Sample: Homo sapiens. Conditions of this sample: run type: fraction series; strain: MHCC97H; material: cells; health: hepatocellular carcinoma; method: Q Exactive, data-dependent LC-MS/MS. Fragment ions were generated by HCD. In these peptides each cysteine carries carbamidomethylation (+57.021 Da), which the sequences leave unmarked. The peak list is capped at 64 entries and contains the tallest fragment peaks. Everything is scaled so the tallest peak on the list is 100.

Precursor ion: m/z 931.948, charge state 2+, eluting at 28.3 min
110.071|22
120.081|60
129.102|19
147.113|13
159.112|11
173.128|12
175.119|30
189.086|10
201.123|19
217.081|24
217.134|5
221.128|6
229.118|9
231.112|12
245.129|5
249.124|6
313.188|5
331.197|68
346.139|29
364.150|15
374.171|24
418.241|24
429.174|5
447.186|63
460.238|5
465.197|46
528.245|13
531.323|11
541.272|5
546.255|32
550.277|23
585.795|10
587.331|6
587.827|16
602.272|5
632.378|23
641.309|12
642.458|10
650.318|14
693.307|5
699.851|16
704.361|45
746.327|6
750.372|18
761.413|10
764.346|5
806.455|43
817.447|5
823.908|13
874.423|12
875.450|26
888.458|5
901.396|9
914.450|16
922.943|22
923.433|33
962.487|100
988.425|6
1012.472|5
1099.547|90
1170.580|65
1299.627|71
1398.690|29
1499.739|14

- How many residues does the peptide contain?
  It has 17 residues.

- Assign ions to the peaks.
  110.071 imm(H), 120.081 imm(F), 173.128 TV-28 internal, 175.119 y1, 189.086 a2, 201.123 TV internal, 217.081 b2, 221.128 TF-28 internal, 229.118 VE internal, 231.112 TF-18 internal, 249.124 TF internal, 346.139 b3-18, 364.150 b3, 418.241 y4, 447.186 b4-18, 465.197 b4, 531.323 y5, 541.272 y10-18^2+, 546.255 b5-18, 550.277 y10^2+, 585.795 y11^2+, 632.378 y6, 641.309 y12-18^2+, 650.318 y12^2+, 693.307 b6, 699.851 y13^2+, 746.327 b7-18, 750.372 y14^2+, 761.413 y7, 764.346 b7, 823.908 y15^2+, 874.423 y16^2+, 875.450 y8, 901.396 b8, 922.943 p-18^2+, 923.433 p-17^2+, 962.487 y9, 988.425 b9, 1099.547 y10, 1170.580 y11, 1299.627 y12, 1398.690 y13, 1499.739 y14

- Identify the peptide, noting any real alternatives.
  1. DTFTVEAHSNETIGSVR (99%)

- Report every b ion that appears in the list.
  b2, b3, b4, b6, b7, b8 and b9.

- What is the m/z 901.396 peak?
  m/z 901.396 = b8; the first 8 residues (DTFTVEAH), charge 1+.

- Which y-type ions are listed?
  y1, y4, y5, y6, y7, y8, y9, y10, y11, y12, y13, y14, y15 and y16.